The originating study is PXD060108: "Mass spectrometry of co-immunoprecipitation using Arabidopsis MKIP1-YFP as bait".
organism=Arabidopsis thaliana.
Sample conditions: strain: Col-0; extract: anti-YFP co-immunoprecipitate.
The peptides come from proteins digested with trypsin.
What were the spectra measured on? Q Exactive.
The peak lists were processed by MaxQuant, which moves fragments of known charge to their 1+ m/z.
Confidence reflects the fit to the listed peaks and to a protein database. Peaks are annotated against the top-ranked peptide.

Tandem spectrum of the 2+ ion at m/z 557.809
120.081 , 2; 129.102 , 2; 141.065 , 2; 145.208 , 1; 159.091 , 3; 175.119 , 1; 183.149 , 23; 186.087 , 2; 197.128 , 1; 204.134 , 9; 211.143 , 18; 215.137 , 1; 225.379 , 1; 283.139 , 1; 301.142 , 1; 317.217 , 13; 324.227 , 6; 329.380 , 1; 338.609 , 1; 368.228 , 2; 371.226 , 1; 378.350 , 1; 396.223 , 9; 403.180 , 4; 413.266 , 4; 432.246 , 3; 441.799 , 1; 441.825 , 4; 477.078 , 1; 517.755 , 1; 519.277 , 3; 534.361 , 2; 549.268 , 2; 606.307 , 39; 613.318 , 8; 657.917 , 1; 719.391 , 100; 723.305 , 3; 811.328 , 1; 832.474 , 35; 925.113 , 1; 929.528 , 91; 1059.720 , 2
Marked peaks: 129.102 [y1-H2O] | 183.149 [internal PI-CO] | 186.087 [b3] | 204.134 [y2] | 211.143 [internal PI] | 283.139 [b4] | 317.217 [y3] | 324.227 [internal PII] | 368.228 [a5] | 396.223 [b5] | 403.180 [internal ISSD] | 432.246 [y4] | 519.277 [y5] | 606.307 [y6] | 613.318 [internal PIISSD] | 719.391 [y7] | 832.474 [y8] | 929.528 [y9]
Matches:
- GGAPIISSDIGK - high
Modified residues: none | Elemental formula: C48H83N13O17 | Calculated mass: 1113.6030 Da | Matched intensity: 90% | Backbone bonds with an ion: 8 of 11 | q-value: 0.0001